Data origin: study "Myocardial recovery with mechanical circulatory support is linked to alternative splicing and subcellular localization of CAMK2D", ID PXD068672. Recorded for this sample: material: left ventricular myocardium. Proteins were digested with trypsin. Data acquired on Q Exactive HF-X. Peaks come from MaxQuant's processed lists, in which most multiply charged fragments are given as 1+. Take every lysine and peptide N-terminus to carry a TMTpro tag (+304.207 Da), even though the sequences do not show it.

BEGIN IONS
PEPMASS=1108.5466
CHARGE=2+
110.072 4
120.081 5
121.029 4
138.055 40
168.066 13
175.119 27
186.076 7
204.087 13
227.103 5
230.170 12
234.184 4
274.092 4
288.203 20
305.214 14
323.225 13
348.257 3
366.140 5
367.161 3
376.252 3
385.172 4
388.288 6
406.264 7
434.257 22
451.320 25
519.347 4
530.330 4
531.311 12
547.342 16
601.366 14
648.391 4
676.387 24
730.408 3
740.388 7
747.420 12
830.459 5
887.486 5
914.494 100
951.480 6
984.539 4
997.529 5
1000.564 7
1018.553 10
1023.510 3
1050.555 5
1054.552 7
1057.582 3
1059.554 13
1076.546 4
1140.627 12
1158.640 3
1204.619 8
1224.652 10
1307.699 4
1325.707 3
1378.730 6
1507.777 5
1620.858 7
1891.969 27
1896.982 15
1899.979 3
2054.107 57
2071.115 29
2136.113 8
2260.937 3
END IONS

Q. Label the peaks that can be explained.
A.
  175.119 y1
  288.203 y2
  530.330 y4
  601.366 y5
  730.408 y6
  914.494 y8
  434.257 b1
  547.342 b2
  676.387 b3
  747.420 b4
  951.480 b6
  997.529 y9-H3PO4
  1054.552 y10-H3PO4
  1224.652 y12-H3PO4
  830.459 b5-CH4SO
  1000.564 b7-CH4SO
  1057.582 b8-CH4SO
  1204.619 b9-H3PO4
  406.264 a1
  519.347 a2
  648.391 a3
  1059.554 parent-H3PO4++
  1076.546 parent-CH4SO++
  385.172 int PSEA
  305.214 whole tag

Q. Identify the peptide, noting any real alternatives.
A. ELEAM[Oxidation]GLGT[Phospho]PSEAIEIR
Confidence: 0.99
Next best: none close

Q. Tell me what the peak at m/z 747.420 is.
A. The peak at m/z 747.420 is assigned to b4, which represents the first 4 residues (ELEA), charge 1+.

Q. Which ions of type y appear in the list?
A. y1, y2, y4, y5, y6 and y8.